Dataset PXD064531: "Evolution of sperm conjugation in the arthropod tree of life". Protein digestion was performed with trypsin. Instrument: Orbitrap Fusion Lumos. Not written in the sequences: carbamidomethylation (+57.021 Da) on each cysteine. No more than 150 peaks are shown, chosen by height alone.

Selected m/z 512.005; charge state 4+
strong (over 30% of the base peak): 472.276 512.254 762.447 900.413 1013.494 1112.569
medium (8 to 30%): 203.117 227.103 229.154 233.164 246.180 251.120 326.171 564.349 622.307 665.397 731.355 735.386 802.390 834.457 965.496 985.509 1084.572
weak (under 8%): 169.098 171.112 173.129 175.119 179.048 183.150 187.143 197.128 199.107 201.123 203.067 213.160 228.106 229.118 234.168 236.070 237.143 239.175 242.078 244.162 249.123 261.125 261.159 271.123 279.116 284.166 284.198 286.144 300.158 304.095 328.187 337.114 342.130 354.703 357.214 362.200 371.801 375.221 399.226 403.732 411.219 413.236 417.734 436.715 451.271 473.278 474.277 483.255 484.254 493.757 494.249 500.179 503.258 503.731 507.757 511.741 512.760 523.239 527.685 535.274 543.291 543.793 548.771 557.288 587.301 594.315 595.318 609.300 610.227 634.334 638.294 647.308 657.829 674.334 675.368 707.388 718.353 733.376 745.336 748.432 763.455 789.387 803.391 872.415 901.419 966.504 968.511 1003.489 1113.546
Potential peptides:
- FMSLFHHIVMAGSDPEVK	99%
PTMs: none | Molecular formula: C93H141N23O25S2 | Theoretical neutral mass: 2043.9910 Da | Explained intensity: 41% | From protein: Pseudouridine-5'-phosphatase (g.14114, A0A1B6G3U6) | Measured neutral mass: 2043.991 Da | Order taken from the database: F1-M2, S3-H7, V17-K18
Fragment assignments: 229.154 y2-NH3 | 246.180 y2 | 251.120 a2 | 279.116 b2 | 326.171 int PEV | 342.130 int DPE | 357.214 y3-H2O | 375.221 y3 | 472.276 y4 | 473.278 y4 M+1 | 535.274 int LFHH | 587.301 y5 | 622.307 b10++ | 657.829 b11++ | 674.334 y6 | 731.355 y7 | 802.390 y8 | 803.391 y8 M+1 | 872.415 a7 | 900.413 b7 | 901.419 b7 M+1 | 985.509 a8 | 1013.494 b8 | 1084.572 a9 | 1112.569 b9